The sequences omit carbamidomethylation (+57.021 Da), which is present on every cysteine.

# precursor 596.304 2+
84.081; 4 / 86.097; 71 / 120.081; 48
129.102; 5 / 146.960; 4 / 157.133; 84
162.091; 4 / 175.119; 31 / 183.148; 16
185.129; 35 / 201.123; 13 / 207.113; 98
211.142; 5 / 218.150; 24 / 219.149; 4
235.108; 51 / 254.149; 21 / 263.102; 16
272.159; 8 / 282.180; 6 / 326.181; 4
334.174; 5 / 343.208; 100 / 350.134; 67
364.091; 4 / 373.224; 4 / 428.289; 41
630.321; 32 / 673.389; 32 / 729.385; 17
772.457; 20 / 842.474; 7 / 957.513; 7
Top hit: SFDLVTADPAR, probability 99%
Monoisotopic mass: 1190.5932 Da; Intensity explained: 66%
Explained peaks:
| m/z | ion |
|---|---|
| 175.119 | y1+ |
| 343.208 | y3+ |
| 630.321 | y6+ |
| 729.385 | y7+ |
| 842.474 | y8+ |
| 235.108 | b2+ |
| 350.134 | b3+ |
| 326.181 | y3-NH3+ |
| 207.113 | a2+ |
| 201.123 | int VT |
| 254.149 | int VTA-H2O |
| 263.102 | int FD |
| 272.159 | int VTA |
| 86.097 | imm. L/I |
| 120.081 | imm. F |

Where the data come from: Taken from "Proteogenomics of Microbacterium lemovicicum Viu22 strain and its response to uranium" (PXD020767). The sample analysed here came from Microbacterium sp. LEw-1055. Sample conditions: strain: Viu22. Digestion: trypsin. Source instrument: Q Exactive HF.